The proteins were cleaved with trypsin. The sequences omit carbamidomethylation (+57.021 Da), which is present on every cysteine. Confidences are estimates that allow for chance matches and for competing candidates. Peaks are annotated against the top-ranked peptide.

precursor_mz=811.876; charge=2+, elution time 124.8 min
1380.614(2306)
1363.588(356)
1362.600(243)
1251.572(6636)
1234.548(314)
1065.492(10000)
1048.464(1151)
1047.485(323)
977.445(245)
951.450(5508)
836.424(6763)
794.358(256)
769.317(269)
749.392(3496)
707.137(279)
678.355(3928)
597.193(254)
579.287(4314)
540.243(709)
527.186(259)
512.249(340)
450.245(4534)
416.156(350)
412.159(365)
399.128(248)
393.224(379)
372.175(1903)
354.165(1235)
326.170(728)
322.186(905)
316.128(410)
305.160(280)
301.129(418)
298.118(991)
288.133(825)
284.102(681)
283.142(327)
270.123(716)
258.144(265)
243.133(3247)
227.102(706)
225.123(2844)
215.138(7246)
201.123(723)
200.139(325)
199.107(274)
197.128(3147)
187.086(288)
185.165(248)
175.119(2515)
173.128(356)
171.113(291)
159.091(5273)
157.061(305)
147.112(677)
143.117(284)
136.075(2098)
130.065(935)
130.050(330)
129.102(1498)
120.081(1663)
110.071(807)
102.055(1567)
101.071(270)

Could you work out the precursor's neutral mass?
By the relation M = (m/z − 1.00728) × 2, M is 1621.737 Da.

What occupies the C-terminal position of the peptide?
Arginine [R].

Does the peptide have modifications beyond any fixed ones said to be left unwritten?
No reportable modification.

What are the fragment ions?
102.055 → a1
120.081 → immonium F
143.117 → int(AV-CO)
159.091 → immonium W
171.113 → int(AV)
175.119 → y1
215.138 → a2
225.123 → b2-H2O
243.133 → b2
258.144 → int(SAV)
288.133 → int(EW-CO)
298.118 → int(EW-H2O)
301.129 → int(WN)
305.160 → y2-NH3
316.128 → int(EW)
322.186 → y2
354.165 → b3-H2O
372.175 → b3
393.224 → y3
416.156 → int(WND)
450.245 → y4
540.243 → b4-H2O
579.287 → y5
678.355 → y6
749.392 → y7
769.317 → b6-H2O
836.424 → y8
951.450 → y9
1047.485 → y10-H2O
1048.464 → y10-NH3
1065.492 → y10
1234.548 → y11-NH3
1251.572 → y11
1362.600 → y12-H2O
1363.588 → y12-NH3
1380.614 → y12

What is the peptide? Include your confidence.
* ELEWNDSAVEGAFR [very high, 99%]

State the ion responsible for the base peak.
m/z 1065.492 is labelled y10, which refers to the last 10 residues (NDSAVEGAFR), charge 1+.

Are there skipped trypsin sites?
Missed cleavages: none.